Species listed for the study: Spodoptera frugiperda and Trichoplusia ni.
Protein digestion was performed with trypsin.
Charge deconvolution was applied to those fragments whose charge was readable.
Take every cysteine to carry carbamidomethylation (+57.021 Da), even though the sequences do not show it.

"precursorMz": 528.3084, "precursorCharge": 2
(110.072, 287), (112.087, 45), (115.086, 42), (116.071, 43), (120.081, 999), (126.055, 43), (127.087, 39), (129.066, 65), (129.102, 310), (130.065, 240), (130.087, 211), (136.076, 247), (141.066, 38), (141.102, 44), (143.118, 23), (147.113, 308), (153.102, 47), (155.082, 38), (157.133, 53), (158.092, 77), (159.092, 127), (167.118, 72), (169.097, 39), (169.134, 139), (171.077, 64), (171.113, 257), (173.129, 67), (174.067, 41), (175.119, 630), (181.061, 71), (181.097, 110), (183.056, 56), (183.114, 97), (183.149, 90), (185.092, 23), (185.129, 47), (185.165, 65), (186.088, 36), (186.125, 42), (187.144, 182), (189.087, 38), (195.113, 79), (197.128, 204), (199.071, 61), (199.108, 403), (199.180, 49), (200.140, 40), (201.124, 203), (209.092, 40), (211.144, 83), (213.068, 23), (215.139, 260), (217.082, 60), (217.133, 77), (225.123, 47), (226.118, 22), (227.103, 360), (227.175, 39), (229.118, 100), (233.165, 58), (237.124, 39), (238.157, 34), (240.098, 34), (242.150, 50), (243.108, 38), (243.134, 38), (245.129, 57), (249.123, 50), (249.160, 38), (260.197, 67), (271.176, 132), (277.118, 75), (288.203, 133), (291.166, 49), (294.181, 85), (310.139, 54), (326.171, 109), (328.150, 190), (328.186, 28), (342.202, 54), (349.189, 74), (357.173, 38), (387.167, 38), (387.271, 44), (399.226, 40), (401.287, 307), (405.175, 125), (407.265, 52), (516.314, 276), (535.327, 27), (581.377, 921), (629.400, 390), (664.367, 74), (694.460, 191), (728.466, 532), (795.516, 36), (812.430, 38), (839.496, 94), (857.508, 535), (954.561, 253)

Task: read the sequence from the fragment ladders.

A precursor at m/z 528.3084 with charge 2+ means a neutral mass of 1054.602 Da.

y ladder, starting at 19.018 for water plus a proton, read from the C-terminus:
y1 175.119: +156.101 = R
y2 288.203: +113.084 = L/I
y3 401.287: +113.084 = L/I
y4 516.314: +115.027 = D
y5 629.400: +113.086 = L/I
y6 728.466: +99.066 = V
y7 857.508: +129.042 = E
y8 954.561: +97.053 = P
From the final y ion to the full peptide (MH+): 101.05 = T

b fragments, read from the N-terminus, starting with one proton (1.007):
b2 199.108: +198.101 = tentatively P + T, order unknown
b3 328.150: +129.042 = E

It matches TPEVIDLLR, which is 1054.602 Da by calculation. Telling L from I takes more than these masses.

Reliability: almost certain
What each peak is: 175.119 y1, 288.203 y2, 401.287 y3, 516.314 y4, 629.400 y5, 728.466 y6, 857.508 y7, 954.561 y8, 199.108 b2, 328.150 b3, 158.092 y1-NH3, 271.176 y2-NH3, 839.496 y7-H2O, 181.097 b2-H2O, 310.139 b3-H2O, 171.113 a2, 326.171 internal-PEV, 328.186 internal-VID, 342.202 internal-EVI, 112.087 immonium R-NH3